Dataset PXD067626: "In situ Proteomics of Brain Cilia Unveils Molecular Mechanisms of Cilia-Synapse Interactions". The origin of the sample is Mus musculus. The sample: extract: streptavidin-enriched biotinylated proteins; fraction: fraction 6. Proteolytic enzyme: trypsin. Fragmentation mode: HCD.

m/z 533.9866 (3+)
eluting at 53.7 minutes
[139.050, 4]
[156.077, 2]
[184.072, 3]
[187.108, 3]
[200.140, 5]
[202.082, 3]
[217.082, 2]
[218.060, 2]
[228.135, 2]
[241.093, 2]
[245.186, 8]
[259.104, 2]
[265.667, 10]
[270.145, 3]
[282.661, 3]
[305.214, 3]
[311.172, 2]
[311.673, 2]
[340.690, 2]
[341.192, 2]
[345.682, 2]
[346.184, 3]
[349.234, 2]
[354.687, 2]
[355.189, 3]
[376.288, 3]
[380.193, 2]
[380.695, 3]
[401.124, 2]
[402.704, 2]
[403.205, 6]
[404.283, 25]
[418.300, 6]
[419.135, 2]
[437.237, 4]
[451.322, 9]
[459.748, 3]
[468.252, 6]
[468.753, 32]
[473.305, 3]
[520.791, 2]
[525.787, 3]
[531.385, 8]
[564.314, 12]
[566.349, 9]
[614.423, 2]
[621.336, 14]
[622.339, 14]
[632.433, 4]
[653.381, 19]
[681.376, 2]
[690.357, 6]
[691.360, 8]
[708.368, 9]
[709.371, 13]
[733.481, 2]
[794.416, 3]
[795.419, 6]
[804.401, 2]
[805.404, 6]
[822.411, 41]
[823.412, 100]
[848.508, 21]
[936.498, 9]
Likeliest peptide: [TMTpro]-ILTTDVSDK[TMTpro]
Certainty: 0.99
Elemental formula: C58[13C]14H124N12[15N]4O23; Precursor error: +0.2 ppm; Bonds covered: 8 of 8; Source protein: Ankyrin-2 (Ank2, Q8C8R3); Protein's organism: Mus musculus; Precursor neutral mass: 1598.938 Da
Peak annotations:
[139.050, 4] (?)
[156.077, 2] (?)
[184.072, 3] (?)
[187.108, 3] (?)
[200.140, 5] (?)
[202.082, 3] (?)
[217.082, 2] (?)
[218.060, 2] (?)
[228.135, 2] (?)
[241.093, 2] (?)
[245.186, 8] (?)
[259.104, 2] (?)
[265.667, 10] (?)
[270.145, 3] (?)
[282.661, 3] (?)
[305.214, 3] (intact tag)
[311.172, 2] (?)
[311.673, 2] (?)
[340.690, 2] (?)
[341.192, 2] (?)
[345.682, 2] (?)
[346.184, 3] (?)
[349.234, 2] (?)
[354.687, 2] (?)
[355.189, 3] (?)
[376.288, 3] (?)
[380.193, 2] (?)
[380.695, 3] (?)
[401.124, 2] (?)
[402.704, 2] (?)
[403.205, 6] (?)
[404.283, 25] (?)
[418.300, 6] (b_1)
[419.135, 2] (?)
[437.237, 4] (?)
[451.322, 9] (y_1)
[459.748, 3] (?)
[468.252, 6] (?)
[468.753, 32] (?)
[473.305, 3] (?)
[520.791, 2] (?)
[525.787, 3] (?)
[531.385, 8] (b_2)
[564.314, 12] (?)
[566.349, 9] (y_2)
[614.423, 2] (b_3-18)
[621.336, 14] (?)
[622.339, 14] (?)
[632.433, 4] (b_3)
[653.381, 19] (y_3)
[681.376, 2] (?)
[690.357, 6] (?)
[691.360, 8] (?)
[708.368, 9] (?)
[709.371, 13] (?)
[733.481, 2] (b_4)
[794.416, 3] (?)
[795.419, 6] (?)
[804.401, 2] (?)
[805.404, 6] (?)
[822.411, 41] (?)
[823.412, 100] (?)
[848.508, 21] (b_5)
[936.498, 9] (?)